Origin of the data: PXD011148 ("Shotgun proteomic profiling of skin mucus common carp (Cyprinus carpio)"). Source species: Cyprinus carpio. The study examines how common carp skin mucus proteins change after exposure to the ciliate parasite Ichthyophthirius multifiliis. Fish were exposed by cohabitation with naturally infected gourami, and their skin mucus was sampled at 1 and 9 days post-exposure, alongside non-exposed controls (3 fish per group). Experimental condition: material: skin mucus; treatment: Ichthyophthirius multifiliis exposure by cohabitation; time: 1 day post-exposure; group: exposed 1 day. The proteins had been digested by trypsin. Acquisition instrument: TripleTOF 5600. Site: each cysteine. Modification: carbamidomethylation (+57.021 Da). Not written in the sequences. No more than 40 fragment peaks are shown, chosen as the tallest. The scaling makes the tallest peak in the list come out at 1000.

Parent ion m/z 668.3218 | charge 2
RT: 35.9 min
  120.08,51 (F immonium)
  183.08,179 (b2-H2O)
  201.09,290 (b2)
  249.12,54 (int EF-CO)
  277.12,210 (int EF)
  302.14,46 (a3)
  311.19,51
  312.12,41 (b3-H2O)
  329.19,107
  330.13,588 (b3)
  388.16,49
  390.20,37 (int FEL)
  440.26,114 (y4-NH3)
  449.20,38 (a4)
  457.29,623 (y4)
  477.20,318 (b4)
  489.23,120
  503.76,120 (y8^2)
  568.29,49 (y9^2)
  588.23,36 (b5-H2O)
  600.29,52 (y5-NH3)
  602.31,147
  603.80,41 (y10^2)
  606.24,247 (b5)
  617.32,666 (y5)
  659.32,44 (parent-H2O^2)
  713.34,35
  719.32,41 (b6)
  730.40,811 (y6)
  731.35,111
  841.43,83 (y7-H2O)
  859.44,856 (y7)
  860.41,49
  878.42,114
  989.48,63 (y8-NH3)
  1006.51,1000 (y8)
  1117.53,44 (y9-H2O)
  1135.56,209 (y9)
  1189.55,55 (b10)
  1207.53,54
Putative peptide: [Acetyl]-SAEFELCPGRK
Assignment confidence: 99%
PTMs: acetylation on the N-terminus
Formula: C57H90N16O19S
Monoisotopic mass: 1334.6289 Da
Mass error: +0.1 ppm
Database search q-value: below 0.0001
Residues the ladder does not order: P8-R10